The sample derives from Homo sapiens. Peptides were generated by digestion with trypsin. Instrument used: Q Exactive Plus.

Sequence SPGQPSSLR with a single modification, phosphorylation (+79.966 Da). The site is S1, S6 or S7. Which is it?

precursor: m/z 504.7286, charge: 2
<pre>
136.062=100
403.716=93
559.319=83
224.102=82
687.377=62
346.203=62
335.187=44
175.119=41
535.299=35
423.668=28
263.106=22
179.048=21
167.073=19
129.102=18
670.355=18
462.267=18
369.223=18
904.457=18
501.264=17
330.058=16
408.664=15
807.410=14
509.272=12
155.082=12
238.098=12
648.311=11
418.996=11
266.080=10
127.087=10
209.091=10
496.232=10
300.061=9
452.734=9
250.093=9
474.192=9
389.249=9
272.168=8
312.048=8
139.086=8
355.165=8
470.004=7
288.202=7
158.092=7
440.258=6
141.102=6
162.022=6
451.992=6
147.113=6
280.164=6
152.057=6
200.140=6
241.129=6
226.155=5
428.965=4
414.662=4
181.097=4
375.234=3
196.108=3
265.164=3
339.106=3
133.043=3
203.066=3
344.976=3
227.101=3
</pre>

What is seen for y4 at 462.267, y5 at 559.319 and y6 at 687.377 fits S1 and does not fit S6. Putting the modification on S1 matches y4 at 462.267, y5 at 559.319 and y6 at 687.377; putting it on S7 does not. With the modification at S1, the peptide reads S[Phospho]PGQPSSLR.

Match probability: 99%
Assigned peaks: y1 +R 175.119, y2 +L 288.202, y3 +S 375.234, y4 +S 462.267, y5 +P 559.319, y5 2+ 280.164, y6 +Q 687.377, y1-NH3 158.092, y6-NH3 670.355, y6-H2O 2+ 335.187, b3-H3PO4 224.102